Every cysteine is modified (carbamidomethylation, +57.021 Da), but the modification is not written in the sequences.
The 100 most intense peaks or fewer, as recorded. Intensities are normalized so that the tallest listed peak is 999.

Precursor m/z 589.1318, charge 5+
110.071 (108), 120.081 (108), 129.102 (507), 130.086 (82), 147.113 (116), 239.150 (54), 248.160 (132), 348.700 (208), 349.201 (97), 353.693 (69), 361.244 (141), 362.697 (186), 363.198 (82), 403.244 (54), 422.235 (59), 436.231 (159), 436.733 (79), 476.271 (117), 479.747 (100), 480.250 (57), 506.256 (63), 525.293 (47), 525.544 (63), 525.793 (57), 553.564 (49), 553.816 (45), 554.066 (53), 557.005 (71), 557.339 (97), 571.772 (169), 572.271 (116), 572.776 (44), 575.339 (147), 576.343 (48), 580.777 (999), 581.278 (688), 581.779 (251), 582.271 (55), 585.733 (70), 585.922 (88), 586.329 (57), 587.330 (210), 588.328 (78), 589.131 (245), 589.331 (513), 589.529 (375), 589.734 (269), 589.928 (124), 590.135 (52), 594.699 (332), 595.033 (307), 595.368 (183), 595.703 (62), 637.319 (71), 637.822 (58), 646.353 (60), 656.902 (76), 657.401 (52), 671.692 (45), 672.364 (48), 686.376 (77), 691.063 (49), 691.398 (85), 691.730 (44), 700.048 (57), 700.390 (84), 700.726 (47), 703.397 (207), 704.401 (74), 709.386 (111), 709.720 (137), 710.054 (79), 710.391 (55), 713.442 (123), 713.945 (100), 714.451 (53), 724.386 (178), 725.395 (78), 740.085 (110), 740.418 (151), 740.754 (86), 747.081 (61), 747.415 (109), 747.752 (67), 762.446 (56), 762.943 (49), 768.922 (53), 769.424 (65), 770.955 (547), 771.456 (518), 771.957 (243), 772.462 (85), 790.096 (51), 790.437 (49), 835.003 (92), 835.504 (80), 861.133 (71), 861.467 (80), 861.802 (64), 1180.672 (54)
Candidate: VRFPSHFSSDLKDLLRNLLQVDLTK
Est. probability: 0.99
Modified residues: none
Formula: C133H217N37O38
Matched intensity: 87%
Cleavages seen: 18 of 24
Order taken from the database: V1-F3, P4-S5, S9-D10, L15-N17
Assigned peaks:
y1 147.11
y2 248.16
y3 361.24
y4 476.27
y5 575.34
y6 703.40
y11++ 656.90
y12++ 713.44
y13++ 770.96
y14++ 835.00
y14+++ 557.01
y15+++ 594.70
y18+++ 691.06
y19+++ 740.09
b3 403.24
b5 587.33
b6 724.39
b6++ 362.70
b7++ 436.23
b8++ 479.75
b10++ 580.78
b11++ 637.32
b13+++ 506.26
b17+++ 671.69
b18+++ 709.39
b19+++ 747.08
b22+++ 861.13
y1-H2O 129.10
y1-NH3 130.09
y6-NH3 686.38
y13-NH3++ 762.45
b2-NH3 239.15
b2-NH3++ 120.08
b6-H2O++ 353.69
b10-H2O++ 571.77
prec^5 589.13
immonium H 110.07
b6++ M+1 363.20
b7++ M+1 436.73
b8++ M+1 480.25
y14+++ M+1 557.34
b10-H2O++ M+1 572.27
b10-H2O++ M+2 572.78
y5 M+1 576.34
b10++ M+1 581.28
b10++ M+2 581.78
b5 M+1 588.33
prec^5 M+1 589.33
prec^5 M+2 589.53
prec^5 M+3 589.73
y15+++ M+1 595.03
y15+++ M+2 595.37
y15+++ M+3 595.70
b11++ M+1 637.82
y11++ M+1 657.40
y18+++ M+1 691.40
y18+++ M+2 691.73
y6 M+1 704.40
b18+++ M+1 709.72
b18+++ M+2 710.05
b18+++ M+3 710.39
y12++ M+1 713.95
y12++ M+2 714.45
b6 M+1 725.40
y19+++ M+1 740.42
y19+++ M+2 740.75
b19+++ M+1 747.42
b19+++ M+2 747.75
y13-NH3++ M+1 762.94
y13++ M+1 771.46
y13++ M+2 771.96
y13++ M+3 772.46
y14++ M+1 835.50
b22+++ M+1 861.47
b22+++ M+2 861.80

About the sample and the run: Sample: Homo sapiens. Cleaved with trypsin. MS2 fragmentation method: HCD.